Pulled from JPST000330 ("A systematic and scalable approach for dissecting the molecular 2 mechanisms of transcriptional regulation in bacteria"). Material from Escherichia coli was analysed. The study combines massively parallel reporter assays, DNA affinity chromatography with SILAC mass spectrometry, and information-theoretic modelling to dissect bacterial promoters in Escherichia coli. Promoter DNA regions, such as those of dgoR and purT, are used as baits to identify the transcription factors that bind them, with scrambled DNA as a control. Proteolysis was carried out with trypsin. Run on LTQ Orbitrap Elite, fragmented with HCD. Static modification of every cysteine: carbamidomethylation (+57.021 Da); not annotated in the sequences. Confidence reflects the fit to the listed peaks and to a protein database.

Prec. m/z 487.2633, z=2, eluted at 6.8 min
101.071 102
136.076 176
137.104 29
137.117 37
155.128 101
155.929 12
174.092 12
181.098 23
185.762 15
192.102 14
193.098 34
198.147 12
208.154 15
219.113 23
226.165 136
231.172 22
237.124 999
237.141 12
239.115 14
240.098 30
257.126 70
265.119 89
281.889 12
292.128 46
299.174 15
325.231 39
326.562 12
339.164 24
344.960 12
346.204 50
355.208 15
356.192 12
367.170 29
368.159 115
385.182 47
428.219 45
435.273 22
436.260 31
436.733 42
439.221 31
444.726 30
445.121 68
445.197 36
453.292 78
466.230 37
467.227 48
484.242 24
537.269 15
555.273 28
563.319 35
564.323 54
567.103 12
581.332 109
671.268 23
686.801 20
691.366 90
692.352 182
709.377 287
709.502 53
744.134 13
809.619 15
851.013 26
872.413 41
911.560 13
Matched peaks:
101.071	Q immonium
136.076	Y immonium
137.117	y1-H2O
155.128	y1
208.154	y2-H2O
226.165	y2
237.124	a2
257.126	internal-QQ
265.119	b2
292.128	internal-YQ
299.174	internal-QVA
325.231	y3
355.208	y6++
356.192	internal-QQV
385.182	internal-QQQ
436.260	y4-NH3
453.292	y4
564.323	y5-NH3
Suggested sequence: TYQQQVAK[+8.0142] (confident)
Elemental formula: C36[13C]6H68N10[15N]2O14 | Calculated monoisotopic mass: 972.5120 Da | Matched intensity: 53% | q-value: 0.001 | Protein: Serine hydroxymethyltransferase (glyA, Q8XA55) | Position in protein: 286-293 | Organism: Escherichia coli | Order not fixed by the main ion series: T1-Y2